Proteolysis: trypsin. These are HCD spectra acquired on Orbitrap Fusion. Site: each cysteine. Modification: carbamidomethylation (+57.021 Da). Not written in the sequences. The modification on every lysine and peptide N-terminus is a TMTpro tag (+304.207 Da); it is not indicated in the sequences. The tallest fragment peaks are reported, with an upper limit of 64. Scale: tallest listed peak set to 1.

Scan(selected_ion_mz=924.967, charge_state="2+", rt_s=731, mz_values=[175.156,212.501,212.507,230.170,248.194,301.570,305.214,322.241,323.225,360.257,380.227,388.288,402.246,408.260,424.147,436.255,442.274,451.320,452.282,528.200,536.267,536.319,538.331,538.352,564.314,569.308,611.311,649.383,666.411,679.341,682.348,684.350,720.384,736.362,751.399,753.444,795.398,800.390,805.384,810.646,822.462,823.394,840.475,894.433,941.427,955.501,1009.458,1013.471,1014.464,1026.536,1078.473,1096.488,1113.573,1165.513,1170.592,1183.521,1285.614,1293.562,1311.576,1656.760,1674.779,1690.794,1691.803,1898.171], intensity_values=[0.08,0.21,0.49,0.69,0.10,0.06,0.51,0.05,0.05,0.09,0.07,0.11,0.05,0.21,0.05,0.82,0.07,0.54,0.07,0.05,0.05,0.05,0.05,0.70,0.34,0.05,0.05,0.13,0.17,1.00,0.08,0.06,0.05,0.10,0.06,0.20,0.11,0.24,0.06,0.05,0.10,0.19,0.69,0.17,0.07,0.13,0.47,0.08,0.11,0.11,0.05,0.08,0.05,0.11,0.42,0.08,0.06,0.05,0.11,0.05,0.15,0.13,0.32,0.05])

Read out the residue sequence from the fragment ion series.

The neutral mass is 1847.919 Da for the 2+ precursor at m/z 924.967.

y ions: C-terminus first, starting mass water plus a proton (19.018):
y1 451.320: +432.302 = K(+304.21)
y2 538.352: +87.032 = S
y3 666.411: +128.059 = Q
y4 753.444: +87.033 = S
y5 840.475: +87.031 = S
y6 955.501: +115.026 = D
y7 1026.536: +71.035 = A
y8 1113.573: +87.037 = S
y9 1170.592: +57.019 = G
y10 1285.614: +115.022 = D
Gap between the last y ion and the whole peptide (MH+): 563.31 = a gap that could be C(+57.02) + V, or M + Q, after taking off the terminal +304.21

b series from the N-terminal end, starting value H+ (1.007):
b1 436.255: +435.248 = M with the terminal +304.21
b2 564.314: +128.059 = Q
b3 679.341: +115.027 = D
b4 736.362: +57.021 = G
b5 823.394: +87.032 = S
b6 894.433: +71.039 = A
b7 1009.458: +115.025 = D
b8 1096.488: +87.030 = S
b9 1183.521: +87.033 = S
b10 1311.576: +128.055 = Q
What remains between the final b ion and the whole peptide (MH+, less water)? 519.34 = a gap that could be K(+304.21) + S

So the match is MQDGSADSSQSK, and its mass works out to 1847.918 Da.

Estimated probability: 99%
Interpreted peaks:
451.32,y(1)+
538.35,y(2)+
666.41,y(3)+
753.44,y(4)+
840.48,y(5)+
955.50,y(6)+
1026.54,y(7)+
1113.57,y(8)+
1170.59,y(9)+
1285.61,y(10)+
436.26,b(1)+
564.31,b(2)+
679.34,b(3)+
736.36,b(4)+
823.39,b(5)+
894.43,b(6)+
1009.46,b(7)+
1096.49,b(8)+
1183.52,b(9)+
1311.58,b(10)+
649.38,y(3)-NH3+
822.46,y(5)-H2O+
805.38,b(5)-H2O+
1078.47,b(8)-H2O+
1165.51,b(9)-H2O+
1293.56,b(10)-H2O+
408.26,a(1)+
536.32,a(2)+
795.40,a(5)+
305.21,cleaved tag